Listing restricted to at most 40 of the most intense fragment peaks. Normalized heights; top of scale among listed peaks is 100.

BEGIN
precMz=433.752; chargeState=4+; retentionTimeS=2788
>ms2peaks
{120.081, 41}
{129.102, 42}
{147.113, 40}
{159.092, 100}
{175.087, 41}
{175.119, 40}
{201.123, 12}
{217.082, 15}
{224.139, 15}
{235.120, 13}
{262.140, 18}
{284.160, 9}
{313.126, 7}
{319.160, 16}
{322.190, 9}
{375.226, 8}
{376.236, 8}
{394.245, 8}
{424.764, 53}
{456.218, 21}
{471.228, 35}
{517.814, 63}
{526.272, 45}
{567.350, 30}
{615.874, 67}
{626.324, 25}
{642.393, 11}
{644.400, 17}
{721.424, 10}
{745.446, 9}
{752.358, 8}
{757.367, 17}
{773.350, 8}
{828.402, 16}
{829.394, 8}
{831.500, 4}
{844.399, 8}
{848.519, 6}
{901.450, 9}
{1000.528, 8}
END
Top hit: ATDTLPVSVPHVIARR (prob. 90%)
Mods: none
Chemical formula: C76H130N24O22
Protein's organism: Mus musculus
Residues whose order the peaks leave open: A1-L5, S8-V9, H11-R15
Ion assignments: 175.119: y1, 284.160: int. PVS, 376.236: y6^2, 424.764: y7^2, 517.814: y9^2, 567.350: y10^2, 615.874: y11^2, 831.500: y7-17, 848.519: y7
Likely co-fragmented peptide: DGWPAM[+15.9949]GIHGDK, 3+, precursor 433.86. Ions: 147.113: y1, 262.140: y2, 319.160: y3, 456.218: y4, 626.324: y6, 844.399: y8

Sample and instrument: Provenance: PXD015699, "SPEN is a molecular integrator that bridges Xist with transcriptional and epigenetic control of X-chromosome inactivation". The biological material was derived from Mus musculus. Recorded for this sample: material: nuclear extract; extract: GFP-trap immunoprecipitate. Digested with trypsin. The mass spectrometer used was Q Exactive HF-X, with HCD as the fragmentation method.